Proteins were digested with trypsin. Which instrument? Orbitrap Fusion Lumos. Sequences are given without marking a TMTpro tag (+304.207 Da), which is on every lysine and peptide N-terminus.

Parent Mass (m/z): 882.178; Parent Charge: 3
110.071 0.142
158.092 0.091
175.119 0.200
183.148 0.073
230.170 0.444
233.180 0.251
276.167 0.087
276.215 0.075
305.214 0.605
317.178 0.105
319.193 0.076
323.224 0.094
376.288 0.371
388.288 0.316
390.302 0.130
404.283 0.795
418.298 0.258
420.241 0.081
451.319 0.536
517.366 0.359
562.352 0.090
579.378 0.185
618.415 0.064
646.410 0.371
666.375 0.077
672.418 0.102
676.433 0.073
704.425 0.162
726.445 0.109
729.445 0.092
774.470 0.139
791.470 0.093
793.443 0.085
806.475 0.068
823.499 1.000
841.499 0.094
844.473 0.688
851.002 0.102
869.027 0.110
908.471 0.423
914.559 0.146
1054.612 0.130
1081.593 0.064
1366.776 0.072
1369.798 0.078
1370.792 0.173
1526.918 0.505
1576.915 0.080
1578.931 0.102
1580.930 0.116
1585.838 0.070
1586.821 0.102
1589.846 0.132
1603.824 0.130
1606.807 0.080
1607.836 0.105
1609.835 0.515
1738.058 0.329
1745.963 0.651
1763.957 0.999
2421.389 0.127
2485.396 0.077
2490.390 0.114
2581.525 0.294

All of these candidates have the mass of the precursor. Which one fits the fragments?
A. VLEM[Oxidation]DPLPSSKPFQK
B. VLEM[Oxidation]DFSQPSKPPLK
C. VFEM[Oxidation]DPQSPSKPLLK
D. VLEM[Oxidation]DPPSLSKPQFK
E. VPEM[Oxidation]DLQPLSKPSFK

Option A: VLEM[Oxidation]DPLPSSKPFQK. The matched b and y ions number 11 for A, 7 for B, 2 for C, 9 for D and 2 for E.

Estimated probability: 99%
Fragment ions: 451.319: y1 | 579.378: y2 | 726.445: y3 | 823.499: y4 | 1526.918: y8 | 869.027: y10^2+ | 404.283: b1 | 517.366: b2 | 646.410: b3 | 793.443: b4 | 908.471: b5 | 562.352: y2-NH3 | 806.475: y4-NH3 | 729.445: b4-CH4SO | 844.473: b5-CH4SO | 1054.612: b7-CH4SO | 376.288: a1 | 618.415: a3 | 704.425: internal PSSK | 914.559: internal PLPSSK | 305.214: tag ion